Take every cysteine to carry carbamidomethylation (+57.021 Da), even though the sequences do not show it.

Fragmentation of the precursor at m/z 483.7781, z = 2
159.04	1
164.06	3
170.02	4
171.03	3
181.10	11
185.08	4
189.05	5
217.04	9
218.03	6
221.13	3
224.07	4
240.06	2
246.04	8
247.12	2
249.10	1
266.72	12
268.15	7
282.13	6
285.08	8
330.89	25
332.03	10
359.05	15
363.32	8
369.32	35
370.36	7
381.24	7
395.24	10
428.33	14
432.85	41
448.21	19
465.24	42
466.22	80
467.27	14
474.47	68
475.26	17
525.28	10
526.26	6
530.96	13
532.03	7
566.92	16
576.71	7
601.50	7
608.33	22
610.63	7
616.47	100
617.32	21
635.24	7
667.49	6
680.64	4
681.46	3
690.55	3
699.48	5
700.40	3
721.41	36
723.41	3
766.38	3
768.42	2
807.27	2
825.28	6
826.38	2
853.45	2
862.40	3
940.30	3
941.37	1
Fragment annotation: 164.06: y1-17; 181.10: y1; 246.04: b2; 268.15: y2; 359.05: b3; 381.24: y3; 474.47: prec-18^2; 608.33: y5; 699.48: b6; 700.40: b6 isotope; 721.41: y6; 768.42: b7-18
ID: NMINIISR(+6) [0.98]
Mods: a heavy SILAC label on R8; Formula: C34[13C]6H73N13O12S; Precursor mass error: -0.7 ppm; Intensity explained: 23%; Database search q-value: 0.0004; Protein: Arginine--tRNA ligase, cytoplasmic (RARS1, P54136); Location: 72-79; Species: Homo sapiens; Neutral mass: 965.542 Da

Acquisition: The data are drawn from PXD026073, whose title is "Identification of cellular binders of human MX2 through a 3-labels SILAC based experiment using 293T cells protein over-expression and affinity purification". Species of origin: Homo sapiens. The digest was prepared with trypsin. The measurements were made on LTQ Orbitrap Velos. Fragment tolerance: 0.5 m/z.